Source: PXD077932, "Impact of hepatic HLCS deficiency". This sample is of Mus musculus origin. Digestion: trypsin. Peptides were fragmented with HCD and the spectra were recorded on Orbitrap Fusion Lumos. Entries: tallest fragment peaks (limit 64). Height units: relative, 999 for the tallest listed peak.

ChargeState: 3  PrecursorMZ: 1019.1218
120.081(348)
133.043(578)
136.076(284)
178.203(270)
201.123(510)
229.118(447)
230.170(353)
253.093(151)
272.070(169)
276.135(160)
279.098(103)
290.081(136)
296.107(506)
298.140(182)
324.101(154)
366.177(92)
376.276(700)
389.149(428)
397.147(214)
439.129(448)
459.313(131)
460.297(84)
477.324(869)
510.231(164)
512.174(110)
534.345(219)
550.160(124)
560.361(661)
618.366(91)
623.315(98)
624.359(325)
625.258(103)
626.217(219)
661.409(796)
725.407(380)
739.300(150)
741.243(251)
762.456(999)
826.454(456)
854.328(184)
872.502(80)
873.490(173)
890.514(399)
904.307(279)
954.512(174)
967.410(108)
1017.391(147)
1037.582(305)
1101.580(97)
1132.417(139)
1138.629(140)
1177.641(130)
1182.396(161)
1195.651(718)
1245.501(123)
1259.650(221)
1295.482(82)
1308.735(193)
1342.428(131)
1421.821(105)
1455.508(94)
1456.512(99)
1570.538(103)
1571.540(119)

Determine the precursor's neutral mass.
Using (m/z − 1.00728) × 3, the mass is 3054.344 Da.

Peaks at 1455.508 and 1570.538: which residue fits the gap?
Measured gap 115.030 versus residue mass 115.027: a match to aspartate (D).

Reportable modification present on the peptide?
Yes, list carbamidomethylation on C3, oxidation on M22 and a TMT 6/10/11-plex tag on K24.

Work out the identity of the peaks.
376.276 → y1 +K(tmt)
477.324 → y2 +T
624.359 → y3 +M(ox)
725.407 → y4 +T
826.454 → y5 +T
954.512 → y6 +Q
1101.580 → y7 +F
1259.650 → y9 +GT
229.118 → b2 +VE
389.149 → b3 +C(cam)
1455.508 → b12
1570.538 → b13 +D
459.313 → y2-H2O
460.297 → y2-NH3
560.361 → y3-CH4SO
661.409 → y4-CH4SO
762.456 → y5-CH4SO
890.514 → y6-CH4SO
1037.582 → y7-CH4SO
1138.629 → y8-CH4SO
1195.651 → y9-CH4SO
1308.735 → y10-CH4SO
1421.821 → y11-CH4SO
201.123 → a2
366.177 → HDL internal
397.147 → DGSH internal
439.129 → C(cam)YD internal
120.081 → immonium F
133.043 → immonium C(cam)
136.076 → immonium Y
230.170 → intact tag
1456.512 → b12 13C
1571.540 → b13 13C

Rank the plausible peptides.
  VEC(cam)YDYDNDGSHDLIGTFQTTM(ox)TK(tmt) 99%